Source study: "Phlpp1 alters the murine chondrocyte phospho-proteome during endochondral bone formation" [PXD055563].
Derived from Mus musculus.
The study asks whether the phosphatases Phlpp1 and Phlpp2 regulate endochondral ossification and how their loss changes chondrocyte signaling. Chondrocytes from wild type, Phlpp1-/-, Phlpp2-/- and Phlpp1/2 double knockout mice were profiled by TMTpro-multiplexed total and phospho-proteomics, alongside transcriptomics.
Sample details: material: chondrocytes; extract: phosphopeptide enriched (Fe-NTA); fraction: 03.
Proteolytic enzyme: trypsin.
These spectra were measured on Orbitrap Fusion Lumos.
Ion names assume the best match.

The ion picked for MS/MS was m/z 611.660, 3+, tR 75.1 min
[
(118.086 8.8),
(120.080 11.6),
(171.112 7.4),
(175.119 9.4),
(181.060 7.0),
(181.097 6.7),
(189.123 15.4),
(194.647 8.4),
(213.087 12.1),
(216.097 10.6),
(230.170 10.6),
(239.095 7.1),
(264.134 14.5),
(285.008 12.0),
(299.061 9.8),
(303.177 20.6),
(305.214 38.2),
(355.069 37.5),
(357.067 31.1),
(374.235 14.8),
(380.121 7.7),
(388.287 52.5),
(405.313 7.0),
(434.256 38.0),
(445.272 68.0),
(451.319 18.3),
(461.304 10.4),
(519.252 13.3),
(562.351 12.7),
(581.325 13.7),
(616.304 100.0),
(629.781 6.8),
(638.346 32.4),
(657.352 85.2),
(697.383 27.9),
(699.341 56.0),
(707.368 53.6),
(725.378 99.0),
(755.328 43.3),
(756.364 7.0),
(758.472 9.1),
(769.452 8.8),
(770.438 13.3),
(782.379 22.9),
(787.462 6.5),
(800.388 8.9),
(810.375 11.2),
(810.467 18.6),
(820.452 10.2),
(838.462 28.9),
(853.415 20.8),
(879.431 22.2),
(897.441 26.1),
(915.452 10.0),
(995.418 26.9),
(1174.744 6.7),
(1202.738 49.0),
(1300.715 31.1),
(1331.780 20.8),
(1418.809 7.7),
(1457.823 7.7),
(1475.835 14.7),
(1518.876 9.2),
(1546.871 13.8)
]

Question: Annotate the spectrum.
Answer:
m/z 118.09: y1+
m/z 189.12: y2+
m/z 755.33: b4+
m/z 1300.72: b6+
m/z 171.11: y2-H2O+
m/z 445.27: b2-H3PO4+
m/z 657.35: b4-H3PO4+
m/z 770.44: b5-H3PO4+
m/z 1202.74: b6-H3PO4+
m/z 1331.78: b7-H3PO4+
m/z 1418.81: b8-H3PO4+
m/z 1475.84: b9-H3PO4+
m/z 1546.87: b10-H3PO4+
m/z 216.10: SGA internal
m/z 758.47: PDLK(+304.21) internal
m/z 305.21: cleaved tag

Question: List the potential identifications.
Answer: (+304.21)-S(+79.97)APDLK(+304.21)ESGAAV - 99%

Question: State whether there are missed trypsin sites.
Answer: Missed after K6; count 1.